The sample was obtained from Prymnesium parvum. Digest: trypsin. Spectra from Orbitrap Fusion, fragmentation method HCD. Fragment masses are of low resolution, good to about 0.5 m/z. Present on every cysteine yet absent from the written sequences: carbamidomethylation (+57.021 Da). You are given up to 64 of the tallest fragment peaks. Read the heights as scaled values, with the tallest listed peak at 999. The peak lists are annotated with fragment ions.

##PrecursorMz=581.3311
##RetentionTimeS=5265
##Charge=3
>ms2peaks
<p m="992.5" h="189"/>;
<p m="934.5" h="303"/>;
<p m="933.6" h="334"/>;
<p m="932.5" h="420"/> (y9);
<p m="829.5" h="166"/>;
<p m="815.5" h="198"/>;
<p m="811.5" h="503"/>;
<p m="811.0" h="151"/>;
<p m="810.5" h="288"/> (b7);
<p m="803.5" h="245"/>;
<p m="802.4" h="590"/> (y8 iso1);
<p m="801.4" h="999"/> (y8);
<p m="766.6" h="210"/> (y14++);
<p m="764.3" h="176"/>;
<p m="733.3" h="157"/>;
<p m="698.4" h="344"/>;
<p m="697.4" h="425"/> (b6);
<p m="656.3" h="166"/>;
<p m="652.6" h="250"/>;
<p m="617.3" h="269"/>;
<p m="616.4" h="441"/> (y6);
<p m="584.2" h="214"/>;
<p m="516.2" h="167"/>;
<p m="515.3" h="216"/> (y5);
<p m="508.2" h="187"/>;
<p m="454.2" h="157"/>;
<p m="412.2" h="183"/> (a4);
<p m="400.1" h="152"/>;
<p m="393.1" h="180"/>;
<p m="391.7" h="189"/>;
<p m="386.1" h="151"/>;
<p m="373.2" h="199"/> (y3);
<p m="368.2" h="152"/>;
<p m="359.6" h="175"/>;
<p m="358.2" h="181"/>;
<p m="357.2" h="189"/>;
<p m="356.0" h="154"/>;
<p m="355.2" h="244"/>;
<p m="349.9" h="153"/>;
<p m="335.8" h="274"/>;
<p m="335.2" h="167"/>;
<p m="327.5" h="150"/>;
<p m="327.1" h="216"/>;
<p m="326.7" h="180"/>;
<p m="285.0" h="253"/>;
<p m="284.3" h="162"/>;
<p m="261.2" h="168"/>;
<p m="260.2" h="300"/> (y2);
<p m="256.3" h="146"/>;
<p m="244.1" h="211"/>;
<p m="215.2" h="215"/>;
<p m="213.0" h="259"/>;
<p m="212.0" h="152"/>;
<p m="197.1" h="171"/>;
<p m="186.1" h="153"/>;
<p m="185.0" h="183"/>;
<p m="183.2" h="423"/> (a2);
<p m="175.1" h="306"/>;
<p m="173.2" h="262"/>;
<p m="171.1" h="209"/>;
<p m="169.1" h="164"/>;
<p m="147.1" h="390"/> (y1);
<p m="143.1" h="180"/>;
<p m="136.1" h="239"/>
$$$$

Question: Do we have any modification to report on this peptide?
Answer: Modifications to report: none.

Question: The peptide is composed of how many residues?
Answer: Its length is 16 residues.

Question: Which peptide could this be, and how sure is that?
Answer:
- LPTKQELMGQTAALLK (confidence 99%)